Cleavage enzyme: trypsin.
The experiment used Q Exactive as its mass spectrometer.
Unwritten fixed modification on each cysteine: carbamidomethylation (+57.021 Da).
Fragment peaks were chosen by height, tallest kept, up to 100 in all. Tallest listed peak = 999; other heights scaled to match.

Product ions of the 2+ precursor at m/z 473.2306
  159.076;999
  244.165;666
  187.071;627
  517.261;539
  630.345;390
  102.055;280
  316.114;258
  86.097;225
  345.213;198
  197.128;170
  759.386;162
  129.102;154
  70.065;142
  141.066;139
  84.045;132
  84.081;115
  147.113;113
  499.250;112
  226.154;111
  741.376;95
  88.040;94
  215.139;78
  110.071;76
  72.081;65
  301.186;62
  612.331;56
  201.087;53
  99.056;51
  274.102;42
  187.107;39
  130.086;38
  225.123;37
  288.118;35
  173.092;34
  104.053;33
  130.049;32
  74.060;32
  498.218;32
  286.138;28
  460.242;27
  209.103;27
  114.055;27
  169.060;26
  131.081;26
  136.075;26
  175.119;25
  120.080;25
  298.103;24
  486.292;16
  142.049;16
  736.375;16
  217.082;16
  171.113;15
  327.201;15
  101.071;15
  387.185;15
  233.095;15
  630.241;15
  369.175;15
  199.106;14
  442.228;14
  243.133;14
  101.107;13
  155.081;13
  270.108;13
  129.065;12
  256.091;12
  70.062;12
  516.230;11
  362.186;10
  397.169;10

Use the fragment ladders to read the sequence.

The 2+ precursor at m/z 473.2306 corresponds to a neutral mass of 944.447 Da.

We read the y series from the C-terminus, starting from water plus a proton (19.018):
y1 147.113: +128.095 = K
y2 244.165: +97.052 = P
y3 345.213: +101.048 = T
y4 460.242: +115.029 = D
y5 517.261: +57.019 = G
y6 630.345: +113.084 = L/I
y7 759.386: +129.041 = E
Remaining mass between the last y ion and MH+: 186.07 = a gap consistent with W, or A + D, or E + G

Take a proton (1.007) as the start and read the b series from the N-terminus:
b ion 187.071: +186.064 = a gap consistent with W, or A + D, or E + G
b ion 316.114: +129.043 = E

Together the steps give [186.064 Da]ELGDTPK, with each open stretch written as its mass. Each L may be isoleucine.

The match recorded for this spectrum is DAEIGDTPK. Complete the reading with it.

Gap 186.064 -> DA (186.064)
Total: 944.445 Da calculated, 944.447 Da from the precursor.

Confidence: 0.99
Explained peaks:
mz,ion
147.113,y1 +K
244.165,y2 +P
345.213,y3 +T
460.242,y4 +D
517.261,y5 +G
630.345,y6 +I
759.386,y7 +E
187.071,b2 +DA
316.114,b3 +E
129.102,y1-H2O
130.086,y1-NH3
226.154,y2-H2O
327.201,y3-H2O
442.228,y4-H2O
499.250,y5-H2O
612.331,y6-H2O
741.376,y7-H2O
169.060,b2-H2O
298.103,b3-H2O
88.040,a1
159.076,a2
288.118,a3
171.113,internal IG
173.092,internal AE-CO
199.106,internal TP
201.087,internal AE
215.139,internal EI-CO
217.082,internal DT
225.123,internal EI-H2O
243.133,internal EI
256.091,internal GDT-H2O
274.102,internal GDT
286.138,internal IGD
387.185,internal IGDT
70.065,imm(P)
74.060,imm(T)
84.045,imm(E-H2O)
84.081,imm(K-NH3)
86.097,imm(L/I)
101.107,imm(K)
102.055,imm(E)